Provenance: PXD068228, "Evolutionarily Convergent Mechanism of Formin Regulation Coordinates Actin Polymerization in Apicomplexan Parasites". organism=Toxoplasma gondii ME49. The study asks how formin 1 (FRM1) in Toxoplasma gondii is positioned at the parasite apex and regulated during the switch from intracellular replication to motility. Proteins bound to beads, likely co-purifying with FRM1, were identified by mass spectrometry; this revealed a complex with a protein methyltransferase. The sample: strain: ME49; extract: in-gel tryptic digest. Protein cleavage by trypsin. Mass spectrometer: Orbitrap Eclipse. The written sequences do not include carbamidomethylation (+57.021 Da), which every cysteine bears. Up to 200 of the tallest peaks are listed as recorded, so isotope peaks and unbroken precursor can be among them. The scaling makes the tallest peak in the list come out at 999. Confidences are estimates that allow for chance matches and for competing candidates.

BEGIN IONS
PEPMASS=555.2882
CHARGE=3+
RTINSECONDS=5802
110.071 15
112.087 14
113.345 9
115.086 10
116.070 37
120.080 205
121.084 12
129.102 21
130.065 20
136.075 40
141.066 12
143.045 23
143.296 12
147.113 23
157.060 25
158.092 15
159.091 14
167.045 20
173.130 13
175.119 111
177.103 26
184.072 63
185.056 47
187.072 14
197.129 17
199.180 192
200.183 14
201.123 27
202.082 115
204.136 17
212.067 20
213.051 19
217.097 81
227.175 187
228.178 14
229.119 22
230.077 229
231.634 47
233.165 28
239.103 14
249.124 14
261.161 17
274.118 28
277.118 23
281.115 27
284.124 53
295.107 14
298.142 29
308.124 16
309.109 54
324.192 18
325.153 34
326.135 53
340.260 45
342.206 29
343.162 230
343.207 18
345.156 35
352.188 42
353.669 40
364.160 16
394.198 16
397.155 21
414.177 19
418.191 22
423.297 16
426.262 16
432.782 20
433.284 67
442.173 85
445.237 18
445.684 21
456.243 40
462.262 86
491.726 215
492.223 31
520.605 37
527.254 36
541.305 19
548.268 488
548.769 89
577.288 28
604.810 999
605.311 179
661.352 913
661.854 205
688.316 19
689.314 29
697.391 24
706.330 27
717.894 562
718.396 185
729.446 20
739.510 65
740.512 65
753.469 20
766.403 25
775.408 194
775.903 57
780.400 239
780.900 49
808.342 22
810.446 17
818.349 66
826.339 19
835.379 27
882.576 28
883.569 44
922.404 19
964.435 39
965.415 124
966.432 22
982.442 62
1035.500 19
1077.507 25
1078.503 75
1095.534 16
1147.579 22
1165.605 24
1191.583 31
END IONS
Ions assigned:
mz,ion
175.119,y1 +R
462.262,y3 +MR
231.634,y3²⁺
577.288,y4 +D
706.330,y5 +E
353.669,y5²⁺
835.379,y6 +E
418.191,y6²⁺
982.442,y7 +F
491.726,y7²⁺
1095.534,y8 +L
548.268,y8²⁺
604.810,y9²⁺ +L
661.352,y10²⁺ +L
717.894,y11²⁺ +L
775.408,y12²⁺ +D
230.077,b2 +ND
343.162,b3 +L
456.243,b4 +L
158.092,y1-NH3
445.237,y3-NH3
688.316,y5-H2O
345.156,y5-NH3²⁺
818.349,y6-NH3
964.435,y7-H2O
965.415,y7-NH3
1078.503,y8-NH3
1191.583,y9-NH3
766.403,y12-H2O²⁺
212.067,b2-H2O
213.051,b2-NH3
325.153,b3-H2O
326.135,b3-NH3
202.082,a2
199.180,int(LL-CO)
201.123,int(DL-CO)
227.175,int(LL)
229.119,int(DL)
233.165,int(LF-CO)
249.124,int(FE-CO)
261.161,int(LF)
277.118,int(FE)
340.260,int(LLL)
342.206,int(DLL)
112.087,Imm-R-NH3
120.080,Imm-F
121.084,Imm-F iso1
200.183,int(LL-CO) iso1
228.178,int(LL) iso1
548.769,y8²⁺ iso1
605.311,y9²⁺ iso1
661.854,y10²⁺ iso1
718.396,y11²⁺ iso1
775.903,y12²⁺ iso1
Hits:
* NDLLLLFEEDMRR 0.99
Mods: none | Theoretical neutral mass: 1662.8399 Da | Matched intensity: 76% | Protein: Guanylate-binding protein, N-terminal domain-containing protein (TGME49_304990, A0A125YQM6) | Location: 666-678 | Precursor neutral mass: 1662.843 Da | Order not fixed by the main ion series: M11-R12